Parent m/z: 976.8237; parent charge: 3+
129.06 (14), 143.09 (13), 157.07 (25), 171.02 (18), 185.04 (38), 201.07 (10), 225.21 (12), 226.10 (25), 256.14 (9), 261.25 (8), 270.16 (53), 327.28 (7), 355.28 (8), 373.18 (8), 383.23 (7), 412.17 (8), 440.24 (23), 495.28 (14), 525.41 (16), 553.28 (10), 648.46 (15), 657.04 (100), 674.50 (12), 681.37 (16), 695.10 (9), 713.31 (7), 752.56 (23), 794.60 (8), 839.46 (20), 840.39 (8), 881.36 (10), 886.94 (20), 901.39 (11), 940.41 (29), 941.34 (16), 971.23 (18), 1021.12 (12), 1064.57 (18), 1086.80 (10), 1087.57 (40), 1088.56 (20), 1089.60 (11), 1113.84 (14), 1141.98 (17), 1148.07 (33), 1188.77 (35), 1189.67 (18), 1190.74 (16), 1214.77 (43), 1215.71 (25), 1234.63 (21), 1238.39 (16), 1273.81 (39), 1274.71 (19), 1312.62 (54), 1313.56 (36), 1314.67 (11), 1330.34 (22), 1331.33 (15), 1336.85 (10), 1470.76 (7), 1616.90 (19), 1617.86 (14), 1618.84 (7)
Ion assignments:
129.06: y1-H2O
143.09: a2
171.02: b2
261.25: y2
270.16: b3
355.28: a4
383.23: b4
440.24: b5
495.28: y4
525.41: a6
553.28: b6
657.04: y12^2+
681.37: y6
695.10: b13^2+
713.31: y13^2+
752.56: y7 or b14^2+
839.46: y8
840.39: y8 isotope
940.41: y9
941.34: y9 isotope
971.23: p-H2O^3+
1087.57: y10
1088.56: y10 isotope
1188.77: y21^2+
1273.81: b12 or y23^2+
1312.62: y12
1313.56: y12 isotope
1330.34: y24^2+
1616.90: b15
1617.86: b15 isotope
Matches: {"GLVLGIYAKDKDDDLPQFTSAGESFNK": "confident"}
Molecular formula: C131H202N32O44 | Monoisotopic mass: 2927.4553 Da | Precursor mass error: -2.0 ppm | Bond coverage: 14 of 26 | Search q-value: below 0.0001 | Protein: Cytosol aminopeptidase (Lap3, Q9CPY7) | Residues: 35-61 | Organism: Mus musculus | Precursor neutral mass: 2927.449 Da | Order not fixed by the main ion series: G1-L2, Y7-D13, P16-Q17, S20-A21, G22-E23, S24-F25, N26-K27

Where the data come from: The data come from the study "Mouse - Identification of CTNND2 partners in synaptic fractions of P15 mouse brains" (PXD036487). Sample source (organism): Mus musculus. Conditions of this sample: strain: Swiss; material: brain synaptic membrane fraction; time: postnatal day 15. enzyme=trypsin. The fragmentation method was HCD, and the measurements were made on Orbitrap Fusion. Fragment masses are of low resolution, good to about 0.5 m/z.